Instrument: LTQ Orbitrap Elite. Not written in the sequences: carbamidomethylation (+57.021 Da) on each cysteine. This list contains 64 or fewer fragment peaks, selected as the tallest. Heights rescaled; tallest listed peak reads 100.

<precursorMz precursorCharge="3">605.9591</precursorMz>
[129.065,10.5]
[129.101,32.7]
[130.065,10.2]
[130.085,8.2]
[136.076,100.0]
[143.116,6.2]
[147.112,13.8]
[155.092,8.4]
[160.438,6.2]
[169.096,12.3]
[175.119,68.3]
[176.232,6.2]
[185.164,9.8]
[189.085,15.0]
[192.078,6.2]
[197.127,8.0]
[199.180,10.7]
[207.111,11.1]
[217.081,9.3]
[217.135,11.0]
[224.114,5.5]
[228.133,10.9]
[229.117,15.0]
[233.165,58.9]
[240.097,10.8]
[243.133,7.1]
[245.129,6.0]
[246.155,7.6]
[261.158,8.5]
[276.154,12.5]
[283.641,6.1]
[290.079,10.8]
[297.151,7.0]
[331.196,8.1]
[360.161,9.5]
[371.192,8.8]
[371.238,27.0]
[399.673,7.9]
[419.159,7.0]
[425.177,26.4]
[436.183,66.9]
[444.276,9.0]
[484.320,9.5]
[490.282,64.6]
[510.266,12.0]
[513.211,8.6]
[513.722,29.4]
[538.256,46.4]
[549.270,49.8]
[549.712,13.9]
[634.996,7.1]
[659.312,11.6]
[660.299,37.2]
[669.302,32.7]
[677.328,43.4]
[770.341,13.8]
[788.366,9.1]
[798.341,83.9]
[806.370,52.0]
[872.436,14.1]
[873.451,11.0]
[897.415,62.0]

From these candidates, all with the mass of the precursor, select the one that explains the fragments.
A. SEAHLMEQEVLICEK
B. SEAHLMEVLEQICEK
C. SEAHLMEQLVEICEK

SEAHLMEVLEQICEK (B).

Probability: 99%
Peak labels: 129.101 y1-H2O; 130.065 y2-NH3 2+; 130.085 y1-NH3; 147.112 y1; 189.085 a2; 217.081 b2; 217.135 int LM-CO; 229.117 int EV; 243.133 int LE; 245.129 int LM; 276.154 y2; 290.079 int CE; 360.161 int MEV; 371.192 int LEQ; 399.673 b7 2+; 419.159 y3-NH3; 425.177 b4; 436.183 y3; 510.266 a5; 538.256 b5; 549.270 y4; 659.312 y5-H2O; 660.299 y5-NH3; 669.302 b6; 677.328 y5; 770.341 a7; 788.366 y6-H2O; 798.341 b7; 806.370 y6; 897.415 b8